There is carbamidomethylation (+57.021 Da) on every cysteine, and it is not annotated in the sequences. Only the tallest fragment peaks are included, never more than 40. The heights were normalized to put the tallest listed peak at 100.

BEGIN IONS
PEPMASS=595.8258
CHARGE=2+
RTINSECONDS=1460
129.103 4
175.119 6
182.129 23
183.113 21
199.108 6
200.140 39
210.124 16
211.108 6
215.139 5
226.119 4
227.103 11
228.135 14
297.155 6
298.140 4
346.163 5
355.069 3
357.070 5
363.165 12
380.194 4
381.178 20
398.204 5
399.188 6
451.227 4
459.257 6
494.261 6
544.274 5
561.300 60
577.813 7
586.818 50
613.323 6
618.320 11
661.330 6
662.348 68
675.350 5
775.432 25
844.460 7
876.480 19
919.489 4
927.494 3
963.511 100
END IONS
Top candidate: QVSTITPTSTR
Chance of being right: 99%
Competing matches: none in contention
Elemental formula: C49H87N15O19
Calculated monoisotopic mass: 1189.6303 Da
Mass error: +5.7 ppm
Backbone bonds with an ion: 6 of 10
Protein: Prolow-density lipoprotein receptor-related protein 1 (LRP1, Q07954)
Position in protein: 218-228
Organism: Homo sapiens
Explained peaks: 963.511 (y9), 662.348 (y6), 561.300 (y5), 586.818 (precursor-H2O++), 200.140 (a2), 775.432 (y7), 876.480 (y8), 210.124 (b2-H2O), 228.135 (b2), 199.108 (internal-TP), 211.108 (b2-NH3), 399.188 (b4-NH3), 175.119 (y1), 613.323 (b6-NH3), 297.155 (b3-H2O), 398.204 (b4-H2O), 215.139 (internal-TI), 544.274 (y5-NH3), 298.140 (b3-NH3)

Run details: The sample under study is from Homo sapiens. Fragment ions were generated by HCD.